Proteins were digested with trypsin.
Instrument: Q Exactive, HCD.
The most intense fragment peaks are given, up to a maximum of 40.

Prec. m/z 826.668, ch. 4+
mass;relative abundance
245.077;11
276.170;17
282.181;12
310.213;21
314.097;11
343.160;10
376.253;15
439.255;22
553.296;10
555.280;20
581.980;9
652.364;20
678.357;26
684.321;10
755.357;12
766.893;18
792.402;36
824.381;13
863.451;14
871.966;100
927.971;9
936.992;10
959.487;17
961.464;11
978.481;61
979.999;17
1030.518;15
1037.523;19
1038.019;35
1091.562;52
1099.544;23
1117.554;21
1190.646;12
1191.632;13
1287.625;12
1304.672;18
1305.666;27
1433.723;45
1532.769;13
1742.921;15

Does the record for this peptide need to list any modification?
Modifications to report: none.

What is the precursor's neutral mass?
The m/z less the proton mass (1.00728), all multiplied by 4, is 3302.643 Da.

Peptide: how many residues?
The peptide is 30 residues long.

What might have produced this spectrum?
FKPLAGTDEASLDSEPLVENVLWNGNMTKK (secure, 99%)

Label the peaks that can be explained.
y3 376.25; y6 678.36; y7 792.40; y8 978.48; y9 1091.56; y10 1190.65; y11 1304.67; y12 1433.72; y13 1532.77; y13 2+ 766.89; y15 1742.92; y15 2+ 871.97; y17 2+ 980.00; y18 2+ 1037.52; b2 276.17; b9 959.49; b10 1030.52; b11 1117.55; y8-NH3 961.46; y15-NH3 2+ 863.45; y16-NH3 2+ 927.97; b11-H2O 1099.54; int(DE) 245.08; int(PLA) 282.18; int(PLV) 310.21; int(VEN) 343.16; int(EPLV) 439.26; int(PLVEN) 553.30; int(PLAGTD) 555.28; int(PLVENV) 652.36; y18 2+ isotope 1038.02; y11 isotope 1305.67

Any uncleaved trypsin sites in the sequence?
Missed cleavages: 1; C-terminal to K29.